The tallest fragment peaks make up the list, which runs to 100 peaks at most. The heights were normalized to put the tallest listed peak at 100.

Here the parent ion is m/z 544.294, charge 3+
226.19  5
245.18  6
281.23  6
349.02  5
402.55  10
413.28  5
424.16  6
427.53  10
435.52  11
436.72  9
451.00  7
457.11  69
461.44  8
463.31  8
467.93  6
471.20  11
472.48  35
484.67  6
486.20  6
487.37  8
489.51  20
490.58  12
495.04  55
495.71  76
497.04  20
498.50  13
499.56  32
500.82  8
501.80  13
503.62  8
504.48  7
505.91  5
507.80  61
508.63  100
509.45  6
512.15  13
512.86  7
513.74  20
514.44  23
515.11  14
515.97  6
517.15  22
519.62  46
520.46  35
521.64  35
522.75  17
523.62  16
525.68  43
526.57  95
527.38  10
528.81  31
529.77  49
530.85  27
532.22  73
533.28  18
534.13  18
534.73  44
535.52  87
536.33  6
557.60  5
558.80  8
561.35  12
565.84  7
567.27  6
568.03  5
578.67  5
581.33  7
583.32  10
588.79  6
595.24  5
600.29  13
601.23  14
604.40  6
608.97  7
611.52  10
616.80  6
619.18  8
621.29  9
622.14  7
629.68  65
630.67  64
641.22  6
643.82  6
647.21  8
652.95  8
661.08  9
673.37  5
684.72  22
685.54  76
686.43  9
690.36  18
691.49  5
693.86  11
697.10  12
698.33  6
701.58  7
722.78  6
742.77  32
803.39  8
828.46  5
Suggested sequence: FPQPLNMLEHLASK(+6)
Probability correct: 0.75
Ion assignments: 245.18 b2 | 402.55 y7++ | 424.16 y4 | 467.93 y8++ | 471.20 b8++ | 561.35 y5 | 581.33 y10++ | 583.32 b5 | 629.68 y11++ | 661.08 b11++ | 690.36 y6 | 691.49 y6 iso1 | 693.86 y12++ | 742.77 y13++ | 803.39 y7 | 828.46 b7

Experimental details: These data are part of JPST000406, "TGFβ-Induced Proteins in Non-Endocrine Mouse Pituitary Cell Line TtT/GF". This one is from Mus musculus. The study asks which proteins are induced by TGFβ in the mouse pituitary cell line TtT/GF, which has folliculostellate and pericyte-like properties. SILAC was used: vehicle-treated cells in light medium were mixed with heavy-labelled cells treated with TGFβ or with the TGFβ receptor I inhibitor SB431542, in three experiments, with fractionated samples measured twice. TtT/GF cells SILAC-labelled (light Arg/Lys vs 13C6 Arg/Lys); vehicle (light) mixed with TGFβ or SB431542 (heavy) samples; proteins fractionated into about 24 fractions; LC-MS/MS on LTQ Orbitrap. The sample: strain: TtT/GF; material: cultured cells; silac mix: vehicle (light) and SB431542 TGFβ receptor I inhibitor (heavy); fraction: fraction 15. enzyme=trypsin. The instrument in this experiment was LTQ Orbitrap. Fragments were measured at unit resolution, so match them within 0.5 m/z.